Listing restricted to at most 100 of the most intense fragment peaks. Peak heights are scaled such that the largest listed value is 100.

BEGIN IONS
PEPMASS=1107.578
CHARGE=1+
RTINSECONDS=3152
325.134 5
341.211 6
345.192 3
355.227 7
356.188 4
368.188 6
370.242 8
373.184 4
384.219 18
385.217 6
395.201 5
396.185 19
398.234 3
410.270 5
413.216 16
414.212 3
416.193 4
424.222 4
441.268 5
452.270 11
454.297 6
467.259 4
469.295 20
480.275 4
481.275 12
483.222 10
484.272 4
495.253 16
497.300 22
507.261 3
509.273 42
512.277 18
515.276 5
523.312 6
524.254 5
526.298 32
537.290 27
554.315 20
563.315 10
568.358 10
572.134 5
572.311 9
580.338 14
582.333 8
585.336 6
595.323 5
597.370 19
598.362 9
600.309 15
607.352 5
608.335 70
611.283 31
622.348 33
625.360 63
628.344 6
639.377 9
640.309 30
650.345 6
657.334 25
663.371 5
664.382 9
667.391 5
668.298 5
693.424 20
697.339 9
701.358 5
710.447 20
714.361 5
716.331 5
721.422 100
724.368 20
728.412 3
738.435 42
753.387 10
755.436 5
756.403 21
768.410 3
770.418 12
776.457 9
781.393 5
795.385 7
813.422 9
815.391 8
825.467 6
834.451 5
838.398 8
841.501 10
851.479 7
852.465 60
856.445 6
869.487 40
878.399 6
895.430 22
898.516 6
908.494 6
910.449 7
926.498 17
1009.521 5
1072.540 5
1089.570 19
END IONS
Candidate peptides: {"VIGNIGALMGY": "99%"}
Molecular formula: C50H82N12O14S | Theoretical neutral mass: 1106.5794 Da | Protein match: Interferon alpha-inducible protein 6 (IFI6, P09912) | Location: 107-117 | Organism: Homo sapiens | Observed mass: 1106.571 Da | Stretches of unproven order: V1-I2
Interpreted peaks: 483.22 = y4 | 611.28 = y6 | 724.37 = y7 | 838.40 = y8 | 895.43 = y9 | 384.22 = b4 | 497.30 = b5 | 554.32 = b6 | 625.36 = b7 | 738.44 = b8 | 869.49 = b9 | 926.50 = b10 | 878.40 = y9-NH3 | 480.28 = b5-NH3 | 537.29 = b6-NH3 | 607.35 = b7-H2O | 608.34 = b7-NH3 | 721.42 = b8-NH3 | 851.48 = b9-H2O | 852.47 = b9-NH3 | 908.49 = b10-H2O | 597.37 = a7 | 710.45 = a8 | 898.52 = a10 | 1089.57 = p-H2O | 355.23 = internal IGAL | 356.19 = internal NIGA | 373.18 = internal GALM | 398.23 = internal IGNI | 385.22 = b4+i

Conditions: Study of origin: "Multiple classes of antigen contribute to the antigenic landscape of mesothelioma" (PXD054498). The sample was taken from Homo sapiens. Recorded for this sample: material: pleural effusion cells; clinical group: epithelioid malignant pleural mesothelioma; extract: HLA class I peptides (W6/32 immunoprecipitation). Protease treatment was omitted before the peptides were measured. Note that the instrument was Bruker Daltonics timsTOF series.